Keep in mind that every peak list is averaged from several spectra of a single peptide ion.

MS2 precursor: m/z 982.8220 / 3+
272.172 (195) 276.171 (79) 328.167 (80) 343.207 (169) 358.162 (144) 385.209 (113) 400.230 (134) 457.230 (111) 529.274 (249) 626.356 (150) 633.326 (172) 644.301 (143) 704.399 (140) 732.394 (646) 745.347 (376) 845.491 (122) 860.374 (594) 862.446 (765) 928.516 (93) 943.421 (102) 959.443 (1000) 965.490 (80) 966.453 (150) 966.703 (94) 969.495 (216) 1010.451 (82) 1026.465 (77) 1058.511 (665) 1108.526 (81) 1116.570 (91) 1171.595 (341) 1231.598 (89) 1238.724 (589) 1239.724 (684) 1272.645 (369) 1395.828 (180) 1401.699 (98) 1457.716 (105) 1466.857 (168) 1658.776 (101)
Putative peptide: FKDEIVPVMTQSNGQTLVVDTDEQPR, 99%
Chemical formula: C126H204N34O45S
Intensity explained: 57%
Protein: Probable acetyl-CoA acetyltransferase (yqeF, Q46939)
Residues: 195-220
Interpreted peaks: 959.443: y8, 1058.511: y9, 732.394: b6, 860.374: y7, 745.347: y6, 1272.645: y11, 1171.595: y10, 529.274: y4, 272.172: y2, 633.326: b5, 358.162: internal DEI, 644.301: y5, 704.399: a6, 400.230: y3, 457.230: internal DEIV, 1457.716: y13, 928.516: b8, 328.167: internal PVM, 276.171: b2

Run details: Taxon: Escherichia coli. The peptide ions were fragmented by HCD.